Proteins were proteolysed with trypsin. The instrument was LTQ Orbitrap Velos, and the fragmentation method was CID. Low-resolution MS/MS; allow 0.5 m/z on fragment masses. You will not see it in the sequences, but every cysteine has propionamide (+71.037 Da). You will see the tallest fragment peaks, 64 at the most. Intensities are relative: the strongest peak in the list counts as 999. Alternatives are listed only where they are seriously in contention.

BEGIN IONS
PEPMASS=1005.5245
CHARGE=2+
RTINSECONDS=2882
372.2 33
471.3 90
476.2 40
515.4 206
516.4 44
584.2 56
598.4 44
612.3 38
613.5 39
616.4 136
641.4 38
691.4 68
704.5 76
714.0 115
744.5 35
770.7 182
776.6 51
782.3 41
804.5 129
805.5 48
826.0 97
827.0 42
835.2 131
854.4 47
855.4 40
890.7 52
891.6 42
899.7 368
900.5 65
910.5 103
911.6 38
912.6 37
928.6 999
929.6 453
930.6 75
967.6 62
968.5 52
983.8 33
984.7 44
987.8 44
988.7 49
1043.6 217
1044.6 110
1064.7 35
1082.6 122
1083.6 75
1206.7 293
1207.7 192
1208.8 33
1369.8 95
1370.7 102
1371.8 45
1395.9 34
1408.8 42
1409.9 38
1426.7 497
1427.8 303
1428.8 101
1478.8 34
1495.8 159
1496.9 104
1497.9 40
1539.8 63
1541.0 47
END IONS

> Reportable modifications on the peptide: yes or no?
No, none.

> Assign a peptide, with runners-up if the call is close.
VIEEIGYYDPSKTPASLK
Chance of being right: 0.99

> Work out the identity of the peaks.
y9 = 928.6, y13 = 1426.7, y9 M+1 = 929.6, y16++ = 899.7, y13 M+1 = 1427.8, y11 = 1206.7, y10 = 1043.6, y5 = 515.4, y11 M+1 = 1207.7, y14++ = 770.7, b13 = 1495.8, y6 = 616.4, y15++ = 835.2, b7 = 804.5, b9 = 1082.6, y13++ = 714.0, y10 M+1 = 1044.6, b13 M+1 = 1496.9, y9-H2O = 910.5, y12 M+1 = 1370.7, y15-H2O++ = 826.0, y12 = 1369.8, b4 = 471.3, b9 M+1 = 1083.6, y14 = 1539.8, b8 = 967.6, b5 = 584.2, a7 = 776.6, b7 M+1 = 805.5, y14 M+1 = 1541.0, y5 M+1 = 516.4, y6-H2O = 598.4, y13-H2O = 1408.8, a6 = 613.5, b6 = 641.4, y13-H2O M+1 = 1409.9, b9-H2O = 1064.7, y7 = 744.5, b13-NH3 = 1478.8

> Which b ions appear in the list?
b4, b5, b6, b7, b8, b9 and b13.

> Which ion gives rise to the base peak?
Ion: y9. m/z: 928.6. Corresponds to the last 9 residues (PSKTPASLK), charge 1+.